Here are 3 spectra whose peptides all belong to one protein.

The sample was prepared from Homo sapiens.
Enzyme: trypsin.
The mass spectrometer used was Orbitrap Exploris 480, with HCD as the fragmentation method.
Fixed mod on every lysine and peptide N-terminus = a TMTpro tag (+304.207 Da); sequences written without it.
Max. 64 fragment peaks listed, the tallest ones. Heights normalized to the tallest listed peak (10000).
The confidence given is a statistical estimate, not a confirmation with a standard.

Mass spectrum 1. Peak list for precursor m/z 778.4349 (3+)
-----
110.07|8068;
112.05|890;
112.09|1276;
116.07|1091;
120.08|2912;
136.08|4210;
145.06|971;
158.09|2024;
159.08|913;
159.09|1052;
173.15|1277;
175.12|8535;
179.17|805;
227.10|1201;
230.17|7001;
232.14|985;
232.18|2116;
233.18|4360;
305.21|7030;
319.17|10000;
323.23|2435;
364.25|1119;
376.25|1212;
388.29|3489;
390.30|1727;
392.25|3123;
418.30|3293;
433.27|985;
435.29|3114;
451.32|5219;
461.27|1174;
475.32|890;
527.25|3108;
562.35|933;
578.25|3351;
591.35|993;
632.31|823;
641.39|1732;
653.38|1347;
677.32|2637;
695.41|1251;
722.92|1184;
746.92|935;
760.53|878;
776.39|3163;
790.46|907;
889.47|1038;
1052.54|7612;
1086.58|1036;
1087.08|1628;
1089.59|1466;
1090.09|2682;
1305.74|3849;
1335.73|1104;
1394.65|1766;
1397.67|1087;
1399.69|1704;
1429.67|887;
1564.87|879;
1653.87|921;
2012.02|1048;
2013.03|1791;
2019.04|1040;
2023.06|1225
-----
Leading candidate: LTGGTKDYIVVGSDSGR
Confidence: near certain, 98%
Peak labels: {"112.09": "imm R-NH3", "136.08": "imm Y", "158.09": "y1-NH3", "175.12": "y1", "232.14": "y2", "305.21": "whole tag", "319.17": "y3", "390.30": "a1", "418.30": "b1", "578.25": "y6", "641.39": "b7 2+", "677.32": "y7", "722.92": "b8 2+", "776.39": "y8", "889.47": "y9", "1052.54": "y10"}

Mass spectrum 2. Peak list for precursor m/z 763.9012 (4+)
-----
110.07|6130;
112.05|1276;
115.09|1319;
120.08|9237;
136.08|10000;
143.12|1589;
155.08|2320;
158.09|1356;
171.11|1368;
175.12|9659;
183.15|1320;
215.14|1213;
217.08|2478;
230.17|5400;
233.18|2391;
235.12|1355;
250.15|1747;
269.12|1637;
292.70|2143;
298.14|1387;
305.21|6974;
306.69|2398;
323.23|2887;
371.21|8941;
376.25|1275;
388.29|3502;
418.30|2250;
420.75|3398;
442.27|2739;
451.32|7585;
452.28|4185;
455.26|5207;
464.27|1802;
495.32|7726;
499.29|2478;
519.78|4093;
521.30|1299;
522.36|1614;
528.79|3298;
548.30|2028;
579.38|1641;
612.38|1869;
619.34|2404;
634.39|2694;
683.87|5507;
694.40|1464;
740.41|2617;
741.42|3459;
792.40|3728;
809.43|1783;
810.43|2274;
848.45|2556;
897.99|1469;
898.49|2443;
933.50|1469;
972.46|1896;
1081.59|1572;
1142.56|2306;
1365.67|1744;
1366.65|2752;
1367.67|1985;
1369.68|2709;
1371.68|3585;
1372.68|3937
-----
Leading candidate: HGLEVSEMAVSELPGNPNAVWTVRR
Confidence: near certain, 99%
Peak labels: {"110.07": "imm H", "158.09": "y1-NH3", "175.12": "y1", "250.15": "b2 2+", "269.12": "int(PGN)", "305.21": "whole tag", "306.69": "b3 2+", "371.21": "b4 2+", "420.75": "b5 2+", "442.27": "b1", "455.26": "b6-H2O 2+", "464.27": "b6 2+", "499.29": "b2", "519.78": "b7-H2O 2+", "528.79": "b7 2+", "612.38": "b3", "683.87": "y12 2+", "740.41": "y13 2+", "741.42": "b4", "848.45": "y15 2+", "897.99": "y16 2+", "898.49": "y16 2+ M+1", "933.50": "y17 2+", "1081.59": "y9-NH3"}

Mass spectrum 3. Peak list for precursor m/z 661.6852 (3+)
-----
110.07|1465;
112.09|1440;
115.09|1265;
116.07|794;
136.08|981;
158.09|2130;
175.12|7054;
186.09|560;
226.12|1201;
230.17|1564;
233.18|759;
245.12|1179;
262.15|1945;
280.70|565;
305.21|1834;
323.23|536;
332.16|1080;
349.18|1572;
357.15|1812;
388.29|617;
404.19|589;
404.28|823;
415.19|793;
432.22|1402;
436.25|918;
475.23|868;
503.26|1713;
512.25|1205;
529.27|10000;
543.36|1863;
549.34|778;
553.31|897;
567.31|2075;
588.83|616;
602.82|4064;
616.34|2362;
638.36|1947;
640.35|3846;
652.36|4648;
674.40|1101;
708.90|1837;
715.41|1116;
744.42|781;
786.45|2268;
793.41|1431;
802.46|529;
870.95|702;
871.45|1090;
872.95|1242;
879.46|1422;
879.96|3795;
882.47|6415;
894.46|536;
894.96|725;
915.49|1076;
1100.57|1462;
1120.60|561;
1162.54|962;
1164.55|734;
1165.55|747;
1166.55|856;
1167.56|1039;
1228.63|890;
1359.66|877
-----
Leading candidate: VRMQGQEAVLAM[+15.9949]SSR
Confidence: near certain, 99%
Peak labels: {"112.09": "imm R-NH3", "158.09": "y1-NH3", "175.12": "y1", "245.12": "y2-NH3", "262.15": "y2", "280.70": "b2 2+", "305.21": "whole tag", "332.16": "y3-NH3", "349.18": "y3", "404.28": "b1", "432.22": "y4-CH4SO", "475.23": "y13 3+", "503.26": "y5-CH4SO", "543.36": "b2-NH3", "567.31": "b7 2+", "602.82": "b8 2+", "616.34": "y6-CH4SO", "640.35": "parent-CH4SO 3+", "652.36": "b9 2+", "674.40": "b3-NH3", "708.90": "b10 2+", "715.41": "y7-CH4SO", "744.42": "b11 2+", "786.45": "y8-CH4SO", "802.46": "b4-NH3", "915.49": "y9-CH4SO", "1100.57": "y11-CH4SO", "1228.63": "y12-CH4SO", "1359.66": "y13-CH4SO"}

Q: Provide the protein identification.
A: Splicing factor 3B subunit 3 (SF3B3, Q15393).

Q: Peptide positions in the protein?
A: LTGGTKDYIVVGSDSGR (70-86), HGLEVSEMAVSELPGNPNAVWTVRR (440-464), VRMQGQEAVLAMSSR (704-718).

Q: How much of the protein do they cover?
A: The sequence coverage is 57 of 1217 residues, equal to 5%.